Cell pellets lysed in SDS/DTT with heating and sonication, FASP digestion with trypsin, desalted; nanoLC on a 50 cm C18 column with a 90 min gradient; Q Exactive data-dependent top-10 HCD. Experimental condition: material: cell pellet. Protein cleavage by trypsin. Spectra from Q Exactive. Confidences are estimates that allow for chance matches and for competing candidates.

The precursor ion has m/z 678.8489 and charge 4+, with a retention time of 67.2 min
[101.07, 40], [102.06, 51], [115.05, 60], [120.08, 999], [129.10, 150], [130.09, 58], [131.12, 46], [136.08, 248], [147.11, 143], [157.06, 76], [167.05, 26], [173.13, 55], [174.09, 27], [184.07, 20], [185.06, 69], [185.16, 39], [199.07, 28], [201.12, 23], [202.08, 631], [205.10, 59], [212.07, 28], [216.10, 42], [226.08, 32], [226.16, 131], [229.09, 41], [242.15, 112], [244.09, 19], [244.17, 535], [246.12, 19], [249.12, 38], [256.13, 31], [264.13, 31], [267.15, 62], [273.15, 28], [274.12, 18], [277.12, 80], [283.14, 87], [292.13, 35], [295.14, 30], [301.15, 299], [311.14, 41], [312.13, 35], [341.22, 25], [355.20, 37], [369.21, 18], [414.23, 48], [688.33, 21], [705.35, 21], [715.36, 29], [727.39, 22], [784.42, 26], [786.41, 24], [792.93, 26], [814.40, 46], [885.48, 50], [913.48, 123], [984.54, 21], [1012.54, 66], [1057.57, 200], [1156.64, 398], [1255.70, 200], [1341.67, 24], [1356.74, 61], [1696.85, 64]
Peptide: SNVLQYFFENNTVVSVRPSGTEPK (0.99)
PTMs: none | Chemical formula: C121H186N32O39 | Share of listed intensity explained: 86% | Bond coverage: 12 of 23 | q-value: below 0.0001 | Observed mass: 2711.366 Da
Ions assigned:
ion	m/z
imm. F	120.08
b2	202.08
y2	244.17
y11	1156.64
b3	301.15
imm. Y	136.08
y10	1057.57
y12	1255.70
y1-H2O	129.10
y1	147.11
y2-H2O	226.16
int(LQ)	242.15
b3-H2O	283.14
int(FE)	277.12
b2-NH3	185.06
y16-NH3	1696.85
int(FF-CO)	267.15
y13	1356.74
y1-NH3	130.09
int(TV-CO)	173.13
imm. E	102.06
b4	414.23
int(NT)	216.10
int(NN)	229.09
int(YF)	311.14
imm. Q	101.07
int(FE-CO)	249.12
y3-H2O	355.20
int(QY)	292.13
int(EN-H2O)	226.08
int(QY-CO)	264.13
int(FF)	295.14
y7	715.36
a3	273.15
a2	174.09
y15-NH3^2+	784.42
y15^2+	792.93
int(VLQ)	341.22
int(TV)	201.12
y14-NH3^2+	727.39
b6	705.35
b6-NH3	688.33
b2-H2O	184.07
int(EN)	244.09